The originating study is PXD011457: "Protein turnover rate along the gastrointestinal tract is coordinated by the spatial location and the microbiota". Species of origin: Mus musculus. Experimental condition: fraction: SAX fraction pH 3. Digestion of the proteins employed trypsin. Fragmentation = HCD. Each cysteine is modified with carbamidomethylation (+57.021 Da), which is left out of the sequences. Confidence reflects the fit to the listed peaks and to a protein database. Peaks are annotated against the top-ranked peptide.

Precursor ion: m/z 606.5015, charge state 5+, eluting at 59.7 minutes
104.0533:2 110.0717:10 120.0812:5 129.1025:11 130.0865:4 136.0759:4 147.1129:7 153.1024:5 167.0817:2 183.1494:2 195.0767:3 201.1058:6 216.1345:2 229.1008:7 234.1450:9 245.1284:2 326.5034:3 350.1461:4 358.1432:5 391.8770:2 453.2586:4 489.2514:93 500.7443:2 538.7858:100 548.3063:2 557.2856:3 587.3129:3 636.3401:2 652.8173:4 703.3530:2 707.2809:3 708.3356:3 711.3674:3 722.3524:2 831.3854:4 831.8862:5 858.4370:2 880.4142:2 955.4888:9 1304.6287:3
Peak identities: 147.1129: y1 +K; 234.1450: y2 +S; 548.3063: y5 +SNI; 711.3674: y6 +Y; 858.4370: y7 +F; 955.4888: y8 +P; 1304.6287: y11 +PDH; 652.8173: y11++; 831.3854: y14++ +PME; 489.2514: b7++; 326.5034: b7+++; 538.7858: b8++ +V; 587.3129: b9++ +P; 391.8770: b9+++; 129.1025: y1-H2O; 130.0865: y1-NH3; 216.1345: y2-H2O; 708.3356: y12-H2O++; 201.1058: int. PM-CO; 229.1008: int. PM; 245.1284: int. PF; 350.1461: int. PDH; 358.1432: int. PME; 707.2809: int. PMEPDH; 722.3524: int. PFYSNI; 104.0533: M immonium; 110.0717: H immonium; 120.0812: F immonium; 136.0759: Y immonium; 831.8862: y14++ isotope
Proposed peptide: IWRRSYDVPPPPMEPDHPFYSNISK (fairly high)
Calculated monoisotopic mass: 3027.4701 Da
Error: +0.3 ppm
Bond coverage: 11 of 24
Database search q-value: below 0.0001
Taxon: Mus musculus
Order not fixed by the main ion series: I1-D7, P12-E14, P15-H17, S21-I23